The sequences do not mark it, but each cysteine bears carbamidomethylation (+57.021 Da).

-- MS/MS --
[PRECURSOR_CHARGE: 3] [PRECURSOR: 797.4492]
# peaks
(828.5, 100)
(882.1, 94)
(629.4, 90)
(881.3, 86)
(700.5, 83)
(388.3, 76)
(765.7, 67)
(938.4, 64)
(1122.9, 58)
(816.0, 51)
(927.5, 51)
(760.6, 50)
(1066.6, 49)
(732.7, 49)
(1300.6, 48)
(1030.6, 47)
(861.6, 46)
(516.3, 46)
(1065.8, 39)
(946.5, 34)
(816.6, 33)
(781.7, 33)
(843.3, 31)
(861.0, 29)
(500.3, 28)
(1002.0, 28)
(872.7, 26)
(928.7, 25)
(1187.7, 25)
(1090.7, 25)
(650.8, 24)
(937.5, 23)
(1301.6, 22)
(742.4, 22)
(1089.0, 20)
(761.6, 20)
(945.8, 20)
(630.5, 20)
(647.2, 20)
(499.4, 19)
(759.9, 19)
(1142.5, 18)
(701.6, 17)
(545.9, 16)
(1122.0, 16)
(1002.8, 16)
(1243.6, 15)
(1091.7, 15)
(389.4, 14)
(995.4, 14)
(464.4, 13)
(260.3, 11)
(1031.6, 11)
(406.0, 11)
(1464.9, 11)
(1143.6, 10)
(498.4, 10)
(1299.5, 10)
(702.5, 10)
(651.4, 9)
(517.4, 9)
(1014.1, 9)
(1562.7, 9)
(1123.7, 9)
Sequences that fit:
1. TLGEVFLTPTQIYVQAIQGALK [0.99]
PTMs: none
Chemical formula: C111H180N26O32
Calculated mass: 2389.3257 Da
Precursor error: +0.0 ppm
Backbone bonds with an ion: 16 of 21
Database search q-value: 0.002
Neutral mass: 2389.326 Da
Interpreted peaks: 260.3 -> y2 | 388.3 -> y4 | 516.3 -> y5 | 629.4 -> y6 | 700.5 -> y7 | 828.5 -> y8 | 927.5 -> y9 | 464.4 -> y9²⁺ | 1090.7 -> y10 | 545.9 -> y10²⁺ | 765.7 -> y14²⁺ | 816.0 -> y15²⁺ | 946.5 -> y17²⁺ | 1089.0 -> y20²⁺ | 500.3 -> b5 | 647.2 -> b6 | 760.6 -> b7 | 861.6 -> b8 | 1187.7 -> b11 | 650.8 -> b12²⁺ | 732.7 -> b13²⁺ | 781.7 -> b14²⁺ | 881.3 -> b16²⁺ | 938.4 -> b17²⁺ | 1002.0 -> b18²⁺ | 1030.6 -> b19²⁺ | 1122.9 -> b21²⁺ | 498.4 -> y5-H2O | 499.4 -> y5-NH3 | 742.4 -> b7-H2O | 872.7 -> y16²⁺ or b16-H2O²⁺ | 389.4 -> y4 isotope | 517.4 -> y5 isotope | 630.5 -> y6 isotope | 701.6 -> y7 isotope | 761.6 -> b7 isotope | 1091.7 -> y10 isotope

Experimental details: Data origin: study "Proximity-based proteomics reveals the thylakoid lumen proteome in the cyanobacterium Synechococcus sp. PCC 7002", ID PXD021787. Species listed for the study: Synechococcus sp. and Picosynechococcus sp. PCC 7002. Experimental condition: strain: PCC 7002; material: cells; medium: A+ medium, 37 °C, continuous light; treatment: biotin-phenol 2.5 mM 30 min then H2O2 10 mM 1 min (APEX2 labelling); extract: streptavidin enrichment of biotinylated proteins, on-bead trypsin digest. The sample was digested using trypsin. Mass spectrometer used: Q Exactive HF-X. Low-resolution MS/MS; allow 0.5 m/z on fragment masses.